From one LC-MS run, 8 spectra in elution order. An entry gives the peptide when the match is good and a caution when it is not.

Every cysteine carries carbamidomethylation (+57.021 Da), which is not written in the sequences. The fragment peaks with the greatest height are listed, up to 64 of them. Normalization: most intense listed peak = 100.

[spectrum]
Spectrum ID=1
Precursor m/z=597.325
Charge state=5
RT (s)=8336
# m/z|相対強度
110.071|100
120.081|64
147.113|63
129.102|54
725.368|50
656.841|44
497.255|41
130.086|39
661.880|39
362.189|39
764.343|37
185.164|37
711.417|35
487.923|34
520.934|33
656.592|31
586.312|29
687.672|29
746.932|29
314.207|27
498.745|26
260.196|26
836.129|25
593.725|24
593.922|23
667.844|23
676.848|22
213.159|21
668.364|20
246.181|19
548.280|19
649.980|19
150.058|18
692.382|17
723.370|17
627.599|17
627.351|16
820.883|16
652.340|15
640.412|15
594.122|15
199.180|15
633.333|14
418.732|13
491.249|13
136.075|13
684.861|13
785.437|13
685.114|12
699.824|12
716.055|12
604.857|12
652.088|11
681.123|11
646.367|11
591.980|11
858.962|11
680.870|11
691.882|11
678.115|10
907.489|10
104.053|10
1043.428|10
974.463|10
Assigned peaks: 147.113 -> y1 | 246.181 -> y2 | 604.857 -> y11++ | 661.880 -> y12++ | 711.417 -> y13++ | 746.932 -> y14++ | 716.055 -> y20+++ | 586.312 -> b5 | 723.370 -> b6 | 362.189 -> b6++ | 418.732 -> b7++ | 498.745 -> b8++ | 548.280 -> b9++ | 633.333 -> b11++ | 676.848 -> b12++ | 497.255 -> b13+++ | 520.934 -> b14+++ | 129.102 -> y1-H2O | 130.086 -> y1-NH3 | 667.844 -> b12-H2O++ | 593.725 -> prec-NH3^5 | 185.164 -> internal VI-CO | 213.159 -> internal VI | 104.053 -> imm M | 110.071 -> imm H | 593.922 -> prec-NH3^5 M+1 | 594.122 -> prec-NH3^5 M+2
Match: RINMAHLCVIGSHAVNGVARIHSEIVK via the M+1 peak
Chance of being right: 0.99
Molecular formula: C128H217N43O35S2 | Share of listed intensity explained: 53% | Cleavages seen: 13 of 26 | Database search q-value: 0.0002 | Protein's organism: Homo sapiens | Precursor neutral mass: 2981.589 Da (M+1 peak)

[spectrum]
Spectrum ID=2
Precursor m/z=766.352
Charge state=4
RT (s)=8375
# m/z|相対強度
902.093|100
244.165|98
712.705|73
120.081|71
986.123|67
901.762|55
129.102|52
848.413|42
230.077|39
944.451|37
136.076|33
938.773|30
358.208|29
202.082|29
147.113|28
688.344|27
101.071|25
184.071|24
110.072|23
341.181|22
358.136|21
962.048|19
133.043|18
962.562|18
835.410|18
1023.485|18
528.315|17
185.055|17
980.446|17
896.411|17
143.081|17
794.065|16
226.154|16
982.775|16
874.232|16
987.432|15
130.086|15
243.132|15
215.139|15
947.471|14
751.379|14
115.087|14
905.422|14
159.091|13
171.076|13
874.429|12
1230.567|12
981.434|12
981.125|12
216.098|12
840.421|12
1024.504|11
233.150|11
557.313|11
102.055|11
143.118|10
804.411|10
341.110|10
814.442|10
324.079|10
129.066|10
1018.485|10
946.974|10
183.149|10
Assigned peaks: 147.113 -> y1 | 244.165 -> y2 | 358.208 -> y3 | 528.315 -> y5 | 688.344 -> y6 | 835.410 -> y7 | 1023.485 -> y9 | 712.705 -> y18+++ | 794.065 -> y20+++ | 848.413 -> y21+++ | 901.762 -> y22+++ | 944.451 -> y23+++ | 982.775 -> y24+++ | 230.077 -> b2 | 358.136 -> b3 | 129.102 -> y1-H2O | 130.086 -> y1-NH3 | 226.154 -> y2-H2O | 341.181 -> y3-NH3 | 341.110 -> b3-NH3 | 202.082 -> a2 | 101.071 -> imm Q | 102.055 -> imm E | 120.081 -> imm F | 133.043 -> imm C(cam) | 136.076 -> imm Y | 159.091 -> imm W | 902.093 -> y22+++ M+1
Match: NDQCYEDIRVSRVTWDSTFCAVNPK via the M+2 peak
Chance of being right: 0.98
Molecular formula: C130H198N38O44S2 | Share of listed intensity explained: 63% | Cleavages seen: 13 of 24 | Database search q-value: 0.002 | Protein's organism: Homo sapiens | Precursor neutral mass: 3061.379 Da (M+2 peak)

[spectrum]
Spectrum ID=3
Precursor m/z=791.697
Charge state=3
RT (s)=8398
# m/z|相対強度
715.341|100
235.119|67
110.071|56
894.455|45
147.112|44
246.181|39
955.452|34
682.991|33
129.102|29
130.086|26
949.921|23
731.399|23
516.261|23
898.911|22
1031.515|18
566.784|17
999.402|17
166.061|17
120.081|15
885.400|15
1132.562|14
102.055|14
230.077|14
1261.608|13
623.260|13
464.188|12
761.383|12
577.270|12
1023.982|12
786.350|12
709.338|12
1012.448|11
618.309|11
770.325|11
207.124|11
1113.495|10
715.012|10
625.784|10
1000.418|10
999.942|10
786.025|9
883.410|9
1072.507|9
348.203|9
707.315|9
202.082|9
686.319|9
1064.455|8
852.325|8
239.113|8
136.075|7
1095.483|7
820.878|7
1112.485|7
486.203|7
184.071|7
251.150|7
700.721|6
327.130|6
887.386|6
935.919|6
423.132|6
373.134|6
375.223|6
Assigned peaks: 147.112 -> y1 | 246.181 -> y2 | 375.223 -> y3 | 618.309 -> y5 | 731.399 -> y6 | 894.455 -> y7 | 1031.515 -> y8 | 516.261 -> y8++ | 1132.562 -> y9 | 566.784 -> y9++ | 1261.608 -> y10 | 761.383 -> y12++ | 898.911 -> y14++ | 955.452 -> y15++ | 1023.982 -> y16++ | 682.991 -> y16+++ | 1072.507 -> y17++ | 715.341 -> y17+++ | 230.077 -> b2 | 327.130 -> b3 | 464.188 -> b4 | 577.270 -> b5 | 852.325 -> b7 | 999.402 -> b8 | 1112.485 -> b9 | 999.942 -> b16++ | 1064.455 -> b17++ | 129.102 -> y1-H2O | 130.086 -> y1-NH3 | 202.082 -> a2 | 786.025 -> prec-NH3+++ | 207.124 -> internal PH-CO | 235.119 -> internal PH | 239.113 -> internal TH | 251.150 -> internal HL | 348.203 -> internal PHL | 373.134 -> internal NEQ(deam) | 423.132 -> internal CDF | 623.260 -> internal PHLCD | 770.325 -> internal PHLCDF | 102.055 -> imm E | 110.071 -> imm H | 120.081 -> imm F | 136.075 -> imm Y
Match: NDPHLCDFIETHYLNEQ(deam)VK
Chance of being right: 0.80
Other candidates: NDPHLCDFIETHYLN(deam)EQVK (confidence 0.15)
The peaks do not settle the modification site.
Protein's organism: Homo sapiens | Precursor neutral mass: 2372.069 Da

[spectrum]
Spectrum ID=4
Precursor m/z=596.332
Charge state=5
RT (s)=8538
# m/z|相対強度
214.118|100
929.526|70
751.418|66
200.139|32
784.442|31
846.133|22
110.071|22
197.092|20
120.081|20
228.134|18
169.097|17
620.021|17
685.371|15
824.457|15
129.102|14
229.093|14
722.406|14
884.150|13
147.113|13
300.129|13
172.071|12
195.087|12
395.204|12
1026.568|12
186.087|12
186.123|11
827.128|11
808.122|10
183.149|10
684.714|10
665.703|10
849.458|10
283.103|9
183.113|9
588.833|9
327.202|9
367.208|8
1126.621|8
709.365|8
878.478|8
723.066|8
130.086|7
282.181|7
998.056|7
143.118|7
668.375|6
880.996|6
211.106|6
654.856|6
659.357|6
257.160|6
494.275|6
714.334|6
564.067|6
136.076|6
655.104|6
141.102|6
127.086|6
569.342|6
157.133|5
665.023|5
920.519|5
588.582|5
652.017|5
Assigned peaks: 147.113 -> y1 | 569.342 -> y5 | 824.457 -> y16++ | 880.996 -> y17++ | 929.526 -> y18++ | 620.021 -> y18+++ | 998.056 -> y19++ | 665.703 -> y19+++ | 1026.568 -> y20++ | 684.714 -> y20+++ | 722.406 -> y21+++ | 1126.621 -> y22++ | 751.418 -> y22+++ | 784.442 -> y23+++ | 808.122 -> y24+++ | 827.128 -> y25+++ | 846.133 -> y26+++ | 884.150 -> y27+++ | 214.118 -> b2 | 327.202 -> b3 | 129.102 -> y1-H2O | 130.086 -> y1-NH3 | 920.519 -> y18-H2O++ | 197.092 -> b2-NH3 | 186.123 -> a2 | 172.071 -> internal NG | 186.087 -> internal GGA | 195.087 -> internal GH | 200.139 -> internal NI-CO | 228.134 -> internal NI | 229.093 -> internal NGG | 300.129 -> internal NGGA | 395.204 -> internal SLGH | 110.071 -> imm H
Match: VNINGGAVSLGHPIGMSGARIVGHLTHALK via the M+1 peak
Chance of being right: 0.95
Other candidates: VNIN(deam)GGAVSLGHPIGMSGARIVGHLTHALK (confidence 0.05)
The 1 Da shift has two readings: isotope or deamidation.
Molecular formula: C130H218N42O36S | Share of listed intensity explained: 73% | Cleavages seen: 15 of 29 | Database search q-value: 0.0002 | Protein's organism: Homo sapiens | Precursor neutral mass: 2976.624 Da (M+1 peak)

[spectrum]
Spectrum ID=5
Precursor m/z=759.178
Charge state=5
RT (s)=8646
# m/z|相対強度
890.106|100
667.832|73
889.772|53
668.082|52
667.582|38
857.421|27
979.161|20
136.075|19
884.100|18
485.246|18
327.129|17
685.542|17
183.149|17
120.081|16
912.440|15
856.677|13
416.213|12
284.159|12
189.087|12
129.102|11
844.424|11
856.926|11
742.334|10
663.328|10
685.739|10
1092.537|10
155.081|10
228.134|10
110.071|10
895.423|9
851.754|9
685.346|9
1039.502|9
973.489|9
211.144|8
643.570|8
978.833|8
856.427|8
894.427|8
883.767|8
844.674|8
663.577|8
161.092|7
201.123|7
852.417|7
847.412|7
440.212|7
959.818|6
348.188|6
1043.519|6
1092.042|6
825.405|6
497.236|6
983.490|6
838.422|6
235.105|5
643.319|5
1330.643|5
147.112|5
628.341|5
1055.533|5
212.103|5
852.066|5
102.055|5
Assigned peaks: 147.112 -> y1 | 348.188 -> y3 | 485.246 -> y4 | 857.421 -> y21+++ | 889.772 -> y22+++ | 959.818 -> y24+++ | 978.833 -> y25+++ | 189.087 -> b2 | 416.213 -> b4 | 742.334 -> b7 | 912.440 -> b9 | 129.102 -> y1-H2O | 284.159 -> b3-H2O | 894.427 -> b9-H2O | 161.092 -> a2 | 327.129 -> internal PND | 440.212 -> internal PNDL | 497.236 -> internal PNDLG | 102.055 -> imm E | 110.071 -> imm H | 120.081 -> imm F | 136.075 -> imm Y | 890.106 -> y22+++ M+1 | 895.423 -> b9-H2O M+1 | 979.161 -> y25+++ M+1
Match: TSLNPNDLGPLPPGWEERIHLDGRTFYIDHNSK via the M+3 peak
Chance of being right: 0.80
Other candidates: something else (confidence 0.20)
Precursor neutral mass: 3790.854 Da (M+3 peak)

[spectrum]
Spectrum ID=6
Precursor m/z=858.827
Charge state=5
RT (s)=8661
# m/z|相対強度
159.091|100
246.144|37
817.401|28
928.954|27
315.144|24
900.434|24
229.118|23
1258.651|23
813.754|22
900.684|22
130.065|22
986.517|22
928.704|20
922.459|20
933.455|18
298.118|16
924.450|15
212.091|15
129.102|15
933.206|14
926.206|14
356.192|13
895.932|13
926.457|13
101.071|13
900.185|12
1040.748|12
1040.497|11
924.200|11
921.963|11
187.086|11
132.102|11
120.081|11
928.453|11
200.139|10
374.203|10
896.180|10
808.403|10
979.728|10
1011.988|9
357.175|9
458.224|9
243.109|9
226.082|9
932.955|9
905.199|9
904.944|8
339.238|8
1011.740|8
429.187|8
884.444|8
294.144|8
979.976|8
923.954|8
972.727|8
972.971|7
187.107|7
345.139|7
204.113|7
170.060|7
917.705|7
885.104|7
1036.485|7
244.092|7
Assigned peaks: 132.102 -> y1 | 246.144 -> y2 | 374.203 -> y3 | 315.144 -> b2 | 429.187 -> b3 | 817.401 -> b14++ | 986.517 -> b17++ | 813.754 -> b21+++ | 884.444 -> b23+++ | 229.118 -> y2-NH3 | 356.192 -> y3-H2O | 357.175 -> y3-NH3 | 972.971 -> y18-H2O++ | 298.118 -> b2-NH3 | 808.403 -> b14-H2O++ | 339.238 -> internal PIK | 101.071 -> imm Q | 120.081 -> imm F | 159.091 -> imm W
Match: WQNVHFHRSGSPTVPIKPPCIPN(deam)GKENFSGGTSLWQNI via the M+2 peak
Chance of being right: 0.70
Other candidates: WQNVHFHRSGSPTVPIKPPCIPNGKEN(deam)FSGGTSLWQNI via the M+2 peak (confidence 0.15); something else (confidence 0.15)
Protein's organism: Homo sapiens | Precursor neutral mass: 4289.099 Da (M+2 peak)

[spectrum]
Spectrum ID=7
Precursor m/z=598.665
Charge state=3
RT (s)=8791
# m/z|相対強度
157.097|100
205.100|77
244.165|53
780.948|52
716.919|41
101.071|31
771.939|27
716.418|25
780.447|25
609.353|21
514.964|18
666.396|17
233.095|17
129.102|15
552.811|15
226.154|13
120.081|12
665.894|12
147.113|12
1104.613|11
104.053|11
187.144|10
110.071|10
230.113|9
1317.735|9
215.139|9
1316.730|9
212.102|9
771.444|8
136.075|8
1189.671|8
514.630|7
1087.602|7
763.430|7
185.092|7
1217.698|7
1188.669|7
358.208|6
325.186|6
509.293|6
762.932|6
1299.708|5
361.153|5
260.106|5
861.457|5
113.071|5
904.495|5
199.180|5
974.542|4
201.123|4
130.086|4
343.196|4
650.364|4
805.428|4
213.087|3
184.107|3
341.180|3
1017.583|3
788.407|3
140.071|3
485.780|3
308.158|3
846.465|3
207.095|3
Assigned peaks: 147.113 -> y1 | 244.165 -> y2 | 358.208 -> y3 | 805.428 -> y6 | 904.495 -> y7 | 1017.583 -> y8 | 509.293 -> y8++ | 1104.613 -> y9 | 552.811 -> y9++ | 1217.698 -> y10 | 609.353 -> y10++ | 665.894 -> y11++ | 716.418 -> y12++ | 780.447 -> y13++ | 233.095 -> b2 | 361.153 -> b3 | 129.102 -> y1-H2O | 130.086 -> y1-NH3 | 226.154 -> y2-H2O | 341.180 -> y3-NH3 | 788.407 -> y6-NH3 | 771.444 -> y13-H2O++ | 771.939 -> y13-NH3++ | 205.100 -> a2 | 184.107 -> internal NP-CO | 187.144 -> internal TL-CO | 201.123 -> internal LS | 212.102 -> internal NP | 215.139 -> internal TL | 230.113 -> internal QT | 260.106 -> internal MQ | 325.186 -> internal QTL-H2O | 343.196 -> internal QTL | 101.071 -> imm Q | 104.053 -> imm M | 136.075 -> imm Y | 666.396 -> y11++ M+1 | 716.919 -> y12++ M+1 | 780.948 -> y13++ M+1
Match: TMQTLLSLVRQYNPK via the M+2 peak
Chance of being right: 0.99
Molecular formula: C79H134N22O23S | Share of listed intensity explained: 70% | Cleavages seen: 11 of 14 | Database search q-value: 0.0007 | Protein's organism: Homo sapiens | Precursor neutral mass: 1792.973 Da (M+2 peak)

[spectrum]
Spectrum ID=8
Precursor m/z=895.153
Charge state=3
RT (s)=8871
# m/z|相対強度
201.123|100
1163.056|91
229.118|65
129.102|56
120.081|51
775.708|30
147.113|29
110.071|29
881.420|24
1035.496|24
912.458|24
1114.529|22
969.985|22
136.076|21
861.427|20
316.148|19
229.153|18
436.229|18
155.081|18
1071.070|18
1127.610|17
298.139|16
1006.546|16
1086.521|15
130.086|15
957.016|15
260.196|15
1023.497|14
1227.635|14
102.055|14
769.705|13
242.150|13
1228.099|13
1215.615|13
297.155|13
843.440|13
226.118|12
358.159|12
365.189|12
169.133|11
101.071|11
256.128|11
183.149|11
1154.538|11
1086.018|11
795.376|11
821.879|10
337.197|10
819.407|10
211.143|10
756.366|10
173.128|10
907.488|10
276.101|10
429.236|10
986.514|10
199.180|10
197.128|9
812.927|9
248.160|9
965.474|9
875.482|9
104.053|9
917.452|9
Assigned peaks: 147.113 -> y1 | 260.196 -> y2 | 907.488 -> y16++ | 957.016 -> y17++ | 1006.546 -> y18++ | 1071.070 -> y19++ | 1127.610 -> y20++ | 229.118 -> b2 | 316.148 -> b3 | 429.236 -> b4 | 843.440 -> b15++ | 129.102 -> y1-H2O | 130.086 -> y1-NH3 | 298.139 -> b3-H2O | 201.123 -> a2 | 297.155 -> internal PQA | 101.071 -> imm Q | 102.055 -> imm E
Match: IDSILEVVQTGRTCILDVNPQALK via the M+1 peak
Chance of being right: 0.90
Molecular formula: C116H200N32O38S | Share of listed intensity explained: 37% | Cleavages seen: 10 of 23 | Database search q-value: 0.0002 | Protein's organism: Homo sapiens | Precursor neutral mass: 2682.437 Da (M+1 peak)

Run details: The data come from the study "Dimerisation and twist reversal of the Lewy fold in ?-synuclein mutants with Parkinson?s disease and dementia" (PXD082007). The biological material was derived from Homo sapiens. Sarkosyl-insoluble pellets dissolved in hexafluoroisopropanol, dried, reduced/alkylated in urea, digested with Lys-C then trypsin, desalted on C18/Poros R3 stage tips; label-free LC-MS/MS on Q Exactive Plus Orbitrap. Protease for the digest: trypsin. Precursor fragmentation: HCD.